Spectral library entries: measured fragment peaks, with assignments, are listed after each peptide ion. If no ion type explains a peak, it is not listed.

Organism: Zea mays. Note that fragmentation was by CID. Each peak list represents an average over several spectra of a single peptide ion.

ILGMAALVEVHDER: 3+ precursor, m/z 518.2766
```text
(199.177,13) "a2"
(331.137,17) "int(GMAA)"
(355.229,7) "int(AALV)"
(383.669,9) "y6-H2O++"
(498.747,13) "y8++"
(556.239,15) "y4"
(569.782,18) "y10++"
(655.303,63) "y5"
(663.807,17) "y12++"
(767.327,17) "y6-NH3"
(784.348,100) "y6"
(866.383,18) "y7-NH3"
(883.411,100) "y7"
(996.499,56) "y8"
(1067.541,22) "y9"
(1138.569,24) "y10"
```
Certainty: high, 99%